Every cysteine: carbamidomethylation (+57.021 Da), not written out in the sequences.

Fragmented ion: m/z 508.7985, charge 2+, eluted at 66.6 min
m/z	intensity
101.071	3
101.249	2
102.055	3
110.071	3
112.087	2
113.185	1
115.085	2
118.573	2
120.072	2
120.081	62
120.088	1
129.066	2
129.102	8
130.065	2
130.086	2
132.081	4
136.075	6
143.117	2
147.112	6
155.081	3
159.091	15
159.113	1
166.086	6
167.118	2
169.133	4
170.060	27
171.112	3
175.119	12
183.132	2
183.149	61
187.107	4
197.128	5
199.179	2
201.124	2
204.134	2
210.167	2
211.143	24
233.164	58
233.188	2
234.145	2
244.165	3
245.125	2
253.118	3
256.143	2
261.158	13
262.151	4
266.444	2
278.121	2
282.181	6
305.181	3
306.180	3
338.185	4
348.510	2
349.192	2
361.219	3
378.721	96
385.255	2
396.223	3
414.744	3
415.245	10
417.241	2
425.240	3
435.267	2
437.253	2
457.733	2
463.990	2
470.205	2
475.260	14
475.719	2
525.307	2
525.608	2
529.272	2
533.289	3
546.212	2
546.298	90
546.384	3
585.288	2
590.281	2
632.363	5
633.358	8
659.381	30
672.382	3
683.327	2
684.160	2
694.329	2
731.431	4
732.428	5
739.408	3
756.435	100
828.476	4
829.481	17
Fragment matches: 175.12 (y1), 262.15 (y2), 361.22 (y3), 475.26 (y4), 546.30 (y5), 659.38 (y6), 756.44 (y7), 378.72 (y7^2), 435.27 (y8^2), 261.16 (b2), 245.13 (y2-NH3), 529.27 (y5-NH3), 739.41 (y7-NH3), 233.16 (a2), 159.11 (VS-CO internal), 183.15 (LP-CO internal), 187.11 (VS internal), 211.14 (LP internal), 282.18 (PIA internal), 396.22 (PIAN internal), 112.09 (R-NH3 immonium), 120.08 (F immonium)
What it could be:
#1 FLPIANVSR (confidence 99%)
PTMs: none
Chemical formula: C47H77N13O12
Monoisotopic mass: 1015.5815 Da
Bond coverage: 8 of 8
Observed mass: 1015.582 Da

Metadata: The sample was obtained from Marchantia polymorpha. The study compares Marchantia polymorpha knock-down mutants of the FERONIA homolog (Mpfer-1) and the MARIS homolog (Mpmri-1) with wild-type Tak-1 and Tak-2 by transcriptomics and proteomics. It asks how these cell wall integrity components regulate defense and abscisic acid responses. The sample: run type: fraction series; material: thallus with rhizoids; pooled conditions: Tak-1, Tak-2, Mpfer-1, Mpmri-1; extract: strong cation exchange fractionation; fraction: SCX fraction 7. Enzymatic digestion was performed using trypsin. Precursors were fragmented using HCD; instrument: Q Exactive Plus.